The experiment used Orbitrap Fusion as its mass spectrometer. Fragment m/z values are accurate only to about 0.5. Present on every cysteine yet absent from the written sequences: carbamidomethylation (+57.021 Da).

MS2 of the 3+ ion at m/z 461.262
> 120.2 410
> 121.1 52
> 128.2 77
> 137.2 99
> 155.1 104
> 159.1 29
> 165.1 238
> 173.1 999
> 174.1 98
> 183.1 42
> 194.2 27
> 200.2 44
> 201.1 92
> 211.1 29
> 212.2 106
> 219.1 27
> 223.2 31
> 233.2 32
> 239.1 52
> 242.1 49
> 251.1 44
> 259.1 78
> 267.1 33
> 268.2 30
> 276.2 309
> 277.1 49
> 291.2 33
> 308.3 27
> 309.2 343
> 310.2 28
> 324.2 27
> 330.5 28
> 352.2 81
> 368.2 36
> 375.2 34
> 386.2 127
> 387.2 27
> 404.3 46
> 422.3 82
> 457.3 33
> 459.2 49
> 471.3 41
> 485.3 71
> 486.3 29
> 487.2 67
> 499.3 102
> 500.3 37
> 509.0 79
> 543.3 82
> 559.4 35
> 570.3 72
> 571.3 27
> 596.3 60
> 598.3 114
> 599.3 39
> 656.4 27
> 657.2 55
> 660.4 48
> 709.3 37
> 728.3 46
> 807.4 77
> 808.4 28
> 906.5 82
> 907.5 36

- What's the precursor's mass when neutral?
  First m/z − 1.00728, then × 3: 1380.764 Da.

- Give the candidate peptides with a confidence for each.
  {"SIFQVFTHLPGK[Label:13C(6)15N(2)]": "99%"}

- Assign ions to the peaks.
  Imm-F 120.2 | y1-18 137.2 | y1 155.1 | a2 173.1 | b2-18 183.1 | y2-18 194.2 | b2 201.1 | y2 212.2 | y3-18 291.2 | y3 309.2 | y4 422.3 | b4-17 459.2 | y5 559.4 | y6 660.4 | y7 807.4 | y7 M+1 808.4 | y8 906.5 | y8 M+1 907.5

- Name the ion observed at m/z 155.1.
  m/z 155.1 represents y1, namely the last residue (K), charge 1+.

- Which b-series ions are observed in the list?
  b2.

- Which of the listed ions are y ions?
  y1, y2, y3, y4, y5, y6, y7 and y8.